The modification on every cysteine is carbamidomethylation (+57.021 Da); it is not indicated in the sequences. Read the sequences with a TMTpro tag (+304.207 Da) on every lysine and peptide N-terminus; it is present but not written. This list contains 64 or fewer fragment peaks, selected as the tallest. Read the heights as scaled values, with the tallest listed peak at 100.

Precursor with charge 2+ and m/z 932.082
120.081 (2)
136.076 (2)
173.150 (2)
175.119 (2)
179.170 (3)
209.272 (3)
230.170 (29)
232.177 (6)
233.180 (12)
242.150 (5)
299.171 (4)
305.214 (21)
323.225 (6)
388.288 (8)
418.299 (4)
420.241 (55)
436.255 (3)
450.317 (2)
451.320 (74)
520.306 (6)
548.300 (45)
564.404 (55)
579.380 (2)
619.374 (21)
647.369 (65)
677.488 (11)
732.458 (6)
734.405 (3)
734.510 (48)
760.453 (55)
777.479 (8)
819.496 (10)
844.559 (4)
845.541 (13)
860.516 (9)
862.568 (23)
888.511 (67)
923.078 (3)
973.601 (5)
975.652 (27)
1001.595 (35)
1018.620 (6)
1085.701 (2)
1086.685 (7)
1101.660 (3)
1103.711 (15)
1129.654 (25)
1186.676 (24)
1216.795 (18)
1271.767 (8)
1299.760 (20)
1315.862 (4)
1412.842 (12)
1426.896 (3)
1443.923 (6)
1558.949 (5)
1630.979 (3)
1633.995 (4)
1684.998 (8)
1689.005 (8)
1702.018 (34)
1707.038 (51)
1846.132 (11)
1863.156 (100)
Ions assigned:
y1 +K: 451.320
y2 +L: 564.404
y3 +I: 677.488
y4 +G: 734.510
y5 +Q: 862.568
y6 +L: 975.652
y7 +Q: 1103.711
y8 +L: 1216.795
y9 +V: 1315.862
y10 +Q: 1443.923
b1 +D: 420.241
b2 +Q: 548.300
b3 +V: 647.369
b4 +L: 760.453
b5 +Q: 888.511
b6 +L: 1001.595
b7 +Q: 1129.654
b8 +G: 1186.676
b9 +I: 1299.760
b10 +L: 1412.842
y5-NH3: 845.541
y7-NH3: 1086.685
y10-NH3: 1426.896
a2: 520.306
a3: 619.374
a4: 732.458
a5: 860.516
a6: 973.601
a7: 1101.660
a9: 1271.767
precursor-H2O++: 923.078
precursor: 1863.156
internal-LQ: 242.150
internal-LQG: 299.171
intact tag: 305.214
Plausible peptides:
- DQVLQLQGILK - high, 99%
Calculated monoisotopic mass: 1862.1486 Da; Matched intensity: 79%; Bond coverage: 10 of 10; Organism: Python bivittatus; Residues the ladder does not order: none

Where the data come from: The sample is from Python bivittatus. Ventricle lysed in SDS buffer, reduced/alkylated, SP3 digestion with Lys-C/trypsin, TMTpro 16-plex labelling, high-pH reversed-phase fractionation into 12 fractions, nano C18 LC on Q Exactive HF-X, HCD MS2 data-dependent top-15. Sample details: material: heart ventricle tissue; mixed: pooled feeding timepoints (TMT multiplex). Proteins were cut into peptides with trypsin. The experiment used Q Exactive HF-X as its mass spectrometer. These are deconvoluted peaks, so an ion of higher charge, the precursor included, can appear at its 1+ m/z.